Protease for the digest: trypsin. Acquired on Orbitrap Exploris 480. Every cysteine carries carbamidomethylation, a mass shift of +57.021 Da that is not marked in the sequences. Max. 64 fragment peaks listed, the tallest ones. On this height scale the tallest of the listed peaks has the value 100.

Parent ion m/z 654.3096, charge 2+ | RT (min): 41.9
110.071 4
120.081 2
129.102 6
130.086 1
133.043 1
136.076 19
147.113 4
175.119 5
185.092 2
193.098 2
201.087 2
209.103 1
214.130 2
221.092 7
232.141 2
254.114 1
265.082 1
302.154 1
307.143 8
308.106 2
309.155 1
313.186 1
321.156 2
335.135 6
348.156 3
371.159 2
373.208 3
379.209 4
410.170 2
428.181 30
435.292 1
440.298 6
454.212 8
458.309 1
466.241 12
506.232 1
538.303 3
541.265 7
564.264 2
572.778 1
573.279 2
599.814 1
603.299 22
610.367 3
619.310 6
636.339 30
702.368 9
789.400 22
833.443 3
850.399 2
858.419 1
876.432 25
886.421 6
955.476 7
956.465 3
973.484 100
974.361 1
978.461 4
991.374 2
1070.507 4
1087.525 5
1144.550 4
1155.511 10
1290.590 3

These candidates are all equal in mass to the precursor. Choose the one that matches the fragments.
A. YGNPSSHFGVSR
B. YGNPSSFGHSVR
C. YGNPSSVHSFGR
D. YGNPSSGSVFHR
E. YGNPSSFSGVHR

Final answer: C, YGNPSSVHSFGR.

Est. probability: 99%
Fragment ions: 175.119: y1 | 232.141: y2 | 379.209: y3 | 466.241: y4 | 603.299: y5 | 702.368: y6 | 789.400: y7 | 876.432: y8 | 973.484: y9 | 1087.525: y10 | 1144.550: y11 | 572.778: y11++ | 221.092: b2 | 335.135: b3 | 214.130: y2-H2O | 858.419: y8-H2O | 955.476: y9-H2O | 956.465: y9-NH3 | 1070.507: y10-NH3 | 564.264: y11-NH3++ | 193.098: a2 | 307.143: a3 | 185.092: int. PS | 110.071: H immonium | 120.081: F immonium | 136.076: Y immonium